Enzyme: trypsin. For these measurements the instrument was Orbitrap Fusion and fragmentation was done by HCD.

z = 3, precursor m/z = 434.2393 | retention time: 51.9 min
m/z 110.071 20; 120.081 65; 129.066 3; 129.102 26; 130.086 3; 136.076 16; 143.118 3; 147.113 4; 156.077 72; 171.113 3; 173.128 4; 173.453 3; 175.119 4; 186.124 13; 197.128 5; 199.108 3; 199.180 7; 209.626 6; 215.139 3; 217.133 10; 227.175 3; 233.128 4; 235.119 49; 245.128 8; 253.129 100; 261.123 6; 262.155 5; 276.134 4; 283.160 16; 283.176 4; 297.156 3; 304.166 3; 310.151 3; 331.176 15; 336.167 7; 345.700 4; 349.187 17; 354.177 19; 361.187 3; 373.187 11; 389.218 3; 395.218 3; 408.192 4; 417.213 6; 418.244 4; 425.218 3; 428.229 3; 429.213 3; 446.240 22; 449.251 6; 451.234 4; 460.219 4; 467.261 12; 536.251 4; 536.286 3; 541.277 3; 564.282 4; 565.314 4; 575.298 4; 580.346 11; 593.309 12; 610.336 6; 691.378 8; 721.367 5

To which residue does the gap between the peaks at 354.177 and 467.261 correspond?
gap=113.084; residue=leucine or isoleucine (L/I); residue mass=113.084

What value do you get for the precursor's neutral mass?
The neutral mass is 1299.696 Da, from (m/z − 1.00728) × 3.

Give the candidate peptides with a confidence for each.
{"GKYPFQLITPH": "99%"}

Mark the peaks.
  253.13 y_2
  156.08 y_1
  120.08 immonium F
  235.12 y_2-H2O
  446.24 b_4
  110.07 immonium H
  354.18 y_3
  349.19 b_3
  136.08 immonium Y
  331.18 b_3-H2O
  186.12 b_2
  593.31 b_5
  467.26 y_4
  580.35 y_5
  373.19 internal PFQ
  217.13 internal PF-CO
  691.38 y_6-NH3
  245.13 internal PF
  199.18 internal LI-CO
  336.17 y_3-H2O
  449.25 y_4-H2O
  261.12 internal YP
  721.37 b_6
  197.13 internal IT-H2O
  575.30 b_5-H2O
  408.19 internal YPF
  345.70 y_6-H2O²⁺
  536.25 internal YPFQ
  233.13 internal YP-CO
  565.31 a_5
  418.24 a_4
  276.13 internal FQ
  215.14 internal IT
  429.21 b_4-NH3
  227.18 internal LI
  361.19 b_6²⁺
  389.22 internal KYP
  297.16 b_5²⁺
  171.11 internal TP-CO
  536.29 internal KYPF
  199.11 internal TP

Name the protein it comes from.
Molybdopterin oxidoreductase, chain A (SMUL_0274, A0AA86AIZ4, Sulfurospirillum multivorans), residues 742 to 752.

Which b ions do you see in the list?
b2, b3, b4, b5 and b6.